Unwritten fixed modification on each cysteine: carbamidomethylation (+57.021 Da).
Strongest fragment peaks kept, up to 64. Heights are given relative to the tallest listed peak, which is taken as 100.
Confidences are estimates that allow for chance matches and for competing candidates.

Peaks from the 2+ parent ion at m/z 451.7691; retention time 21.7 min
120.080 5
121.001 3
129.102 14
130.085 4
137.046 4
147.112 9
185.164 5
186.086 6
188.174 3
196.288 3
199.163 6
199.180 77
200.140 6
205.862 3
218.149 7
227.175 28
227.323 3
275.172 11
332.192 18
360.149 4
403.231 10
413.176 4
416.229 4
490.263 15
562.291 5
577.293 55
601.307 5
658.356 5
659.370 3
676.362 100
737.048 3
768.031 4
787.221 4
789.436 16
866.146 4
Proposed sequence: LLVSSAGGAK
Est. probability: 0.99
Next best: none found
Modifications: none
Molecular formula: C39H71N11O13
Theoretical neutral mass: 901.5233 Da
Matched intensity: 83%
Measured neutral mass: 901.524 Da
Annotated peaks:
120.080 5 ?
121.001 3 ?
129.102 14 y_1-H2O
130.085 4 y_1-NH3
137.046 4 ?
147.112 9 y_1
185.164 5 ?
186.086 6 internal-AGG
188.174 3 ?
196.288 3 ?
199.163 6 ?
199.180 77 a_2
200.140 6 y_2-H2O
205.862 3 ?
218.149 7 y_2
227.175 28 b_2
227.323 3 ?
275.172 11 y_3
332.192 18 y_4
360.149 4 ?
403.231 10 y_5
413.176 4 ?
416.229 4 ?
490.263 15 y_6
562.291 5 ?
577.293 55 y_7
601.307 5 ?
658.356 5 y_8-H2O
659.370 3 ?
676.362 100 y_8
737.048 3 ?
768.031 4 ?
787.221 4 ?
789.436 16 y_9
866.146 4 ?

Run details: Cleavage enzyme: trypsin. Instrument: Q Exactive HF; fragmentation: HCD.